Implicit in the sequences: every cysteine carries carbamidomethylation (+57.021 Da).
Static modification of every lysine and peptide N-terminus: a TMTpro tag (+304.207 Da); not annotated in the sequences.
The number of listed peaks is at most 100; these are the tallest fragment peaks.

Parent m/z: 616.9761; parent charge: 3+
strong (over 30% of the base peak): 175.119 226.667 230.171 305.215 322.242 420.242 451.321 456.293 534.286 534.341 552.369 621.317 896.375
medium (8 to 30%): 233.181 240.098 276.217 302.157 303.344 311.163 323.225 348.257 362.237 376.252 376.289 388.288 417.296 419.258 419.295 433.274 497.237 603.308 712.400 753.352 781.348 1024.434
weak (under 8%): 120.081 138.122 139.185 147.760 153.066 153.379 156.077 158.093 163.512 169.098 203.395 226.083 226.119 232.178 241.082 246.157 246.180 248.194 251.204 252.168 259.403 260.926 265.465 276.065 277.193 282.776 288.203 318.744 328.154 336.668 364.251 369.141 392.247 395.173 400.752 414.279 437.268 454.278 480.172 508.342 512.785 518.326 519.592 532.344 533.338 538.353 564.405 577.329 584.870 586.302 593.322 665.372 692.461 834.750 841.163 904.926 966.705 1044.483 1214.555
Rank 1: DNSCDQLCTK
Conf.: very strong
Modified residues: only the fixed ones
Chemical formula: C62[13C]14H127N17[15N]4O27S2
Matched intensity: 34%
Backbone bonds with an ion: 9 of 9
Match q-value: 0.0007
Taxon: Rattus norvegicus
Neutral mass: 1847.906 Da
Peak identities: 305.215 [intact tag] | 392.247 [a(1)] | 420.242 [b(1)] | 451.321 [y(1)] | 534.286 [b(2)] | 552.369 [y(2)] | 593.322 [a(3)] | 603.308 [b(3)-H2O] | 621.317 [b(3)] | 712.400 [y(3)] | 753.352 [a(4)] | 781.348 [b(4)] | 896.375 [b(5)] | 1024.434 [b(6)]

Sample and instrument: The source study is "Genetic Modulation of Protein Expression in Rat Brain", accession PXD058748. Sample species: Rattus norvegicus. The sample: material: whole brain. Peptides were generated by digestion with trypsin. Acquisition details: instrument Orbitrap Fusion, fragmentation HCD.